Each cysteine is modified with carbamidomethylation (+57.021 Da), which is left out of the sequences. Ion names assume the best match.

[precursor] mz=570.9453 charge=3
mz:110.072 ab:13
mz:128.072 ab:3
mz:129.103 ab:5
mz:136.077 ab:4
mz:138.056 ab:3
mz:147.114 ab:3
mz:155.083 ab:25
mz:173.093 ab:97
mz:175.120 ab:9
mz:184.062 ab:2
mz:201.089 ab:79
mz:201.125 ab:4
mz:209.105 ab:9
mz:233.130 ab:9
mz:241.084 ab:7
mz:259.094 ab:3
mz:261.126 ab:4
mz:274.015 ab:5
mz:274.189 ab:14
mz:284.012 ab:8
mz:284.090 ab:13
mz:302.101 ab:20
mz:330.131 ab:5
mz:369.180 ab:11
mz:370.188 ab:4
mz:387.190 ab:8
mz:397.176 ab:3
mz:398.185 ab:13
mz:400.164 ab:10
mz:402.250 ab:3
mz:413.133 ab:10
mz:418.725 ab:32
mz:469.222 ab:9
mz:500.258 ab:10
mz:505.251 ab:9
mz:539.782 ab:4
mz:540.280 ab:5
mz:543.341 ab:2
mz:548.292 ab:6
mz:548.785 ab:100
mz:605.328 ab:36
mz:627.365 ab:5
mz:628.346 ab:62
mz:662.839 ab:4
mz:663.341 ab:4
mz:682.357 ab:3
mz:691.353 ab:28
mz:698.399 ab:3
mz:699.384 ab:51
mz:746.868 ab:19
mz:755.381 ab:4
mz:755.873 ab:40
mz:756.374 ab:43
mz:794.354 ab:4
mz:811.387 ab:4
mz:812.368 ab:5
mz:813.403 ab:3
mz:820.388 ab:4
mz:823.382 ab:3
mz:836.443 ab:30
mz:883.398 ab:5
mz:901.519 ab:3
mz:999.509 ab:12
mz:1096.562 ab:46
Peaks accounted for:
- 175.120: y1 +R
- 274.189: y2 +V
- 402.250: y3 +Q
- 628.346: y5 +PQ[Deamidated]
- 699.384: y6 +A
- 836.443: y7 +H
- 418.725: y7^2+
- 999.509: y8 +Y
- 500.258: y8^2+
- 1096.562: y9 +P
- 548.785: y9^2+
- 605.328: y10^2+ +I
- 662.839: y11^2+ +D
- 691.353: y12^2+ +G
- 755.873: y13^2+ +E
- 820.388: y14^2+ +E
- 201.089: b2 +AE
- 330.131: b3 +E
- 682.357: y6-NH3
- 746.868: y13-H2O^2+
- 811.387: y14-H2O^2+
- 173.093: a2
- 209.105: int. HA
- 233.130: int. PY-CO
- 241.084: int. EE-H2O
- 259.094: int. EE
- 261.126: int. PY
- 284.090: int. EGD-H2O
- 302.101: int. EGD
- 398.185: int. PYH
- 469.222: int. PYHA
- 110.072: immonium H
- 136.077: immonium Y
- 663.341: y11^2+ 13C
- 756.374: y13^2+ 13C
Best hit: AEEGDIPYHAPQ[Deamidated]QVR - 90%; AEEGDIPYHAPQQ[Deamidated]VR - 10%
These differ only in where the modification sits.
Mods: deamidation on Q12 | Calculated monoisotopic mass: 1709.8009 Da | Error: +7.7 ppm | Intensity explained: 84% | Source protein: IQ domain-containing protein N (IQCN, Q9H0B3) | Residues: 158-172

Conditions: The sample is from Homo sapiens. Proteins were digested with trypsin. The peptide ions were fragmented by HCD.